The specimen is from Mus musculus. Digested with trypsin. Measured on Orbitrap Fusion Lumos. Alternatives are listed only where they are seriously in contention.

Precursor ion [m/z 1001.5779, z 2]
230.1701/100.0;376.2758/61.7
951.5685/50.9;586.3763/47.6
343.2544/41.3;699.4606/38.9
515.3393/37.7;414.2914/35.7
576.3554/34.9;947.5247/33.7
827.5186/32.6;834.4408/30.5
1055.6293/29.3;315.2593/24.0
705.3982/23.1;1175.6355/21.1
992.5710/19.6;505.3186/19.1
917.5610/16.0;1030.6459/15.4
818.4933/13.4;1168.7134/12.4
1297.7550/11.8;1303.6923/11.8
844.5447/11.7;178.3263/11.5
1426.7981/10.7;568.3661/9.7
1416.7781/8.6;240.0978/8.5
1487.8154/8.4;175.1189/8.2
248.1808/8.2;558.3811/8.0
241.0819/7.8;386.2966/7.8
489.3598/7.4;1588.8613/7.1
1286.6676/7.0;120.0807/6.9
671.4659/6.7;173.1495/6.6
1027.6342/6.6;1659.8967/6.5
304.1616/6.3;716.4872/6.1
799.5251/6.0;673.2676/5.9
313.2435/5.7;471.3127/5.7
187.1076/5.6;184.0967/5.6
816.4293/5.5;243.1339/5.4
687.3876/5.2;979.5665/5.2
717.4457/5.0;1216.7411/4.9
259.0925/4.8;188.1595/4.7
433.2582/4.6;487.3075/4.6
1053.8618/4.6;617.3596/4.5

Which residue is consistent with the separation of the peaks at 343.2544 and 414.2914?
Gap: 71.0370 | Match: alanine (A) | Residue mass: 71.0371

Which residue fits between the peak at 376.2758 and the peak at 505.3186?
Subtraction gives 129.0428, which matches the residue mass of glutamate (E) (129.0426).

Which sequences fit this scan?
(tmt)-LATALQK(succ)LEEAEK(tmt), 90%

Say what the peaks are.
y1 376.2758, y2 505.3186, y3 576.3554, y4 705.3982, y5 834.4408, y6 947.5247, y7 1175.6355, y8 1303.6923, y9 1416.7781, y10 1487.8154, y11 1588.8613, y12 1659.8967, b1 343.2544, b2 414.2914, b3 515.3393, b4 586.3763, b5 699.4606, b6 827.5186, b7 1055.6293, b8 1168.7134, b9 1297.7550, b10 1426.7981, y2-H2O 487.3075, y4-H2O 687.3876, y5-H2O 816.4293, y8-NH3 1286.6676, b4-H2O 568.3661, a1 315.2593, a2 386.2966, a4 558.3811, a5 671.4659, a6 799.5251, a7 1027.6342, prec-H2O++ 992.5710, int EE-H2O 241.0819, int LE 243.1339, int EE 259.0925, intact tag 230.1701

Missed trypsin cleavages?
None present.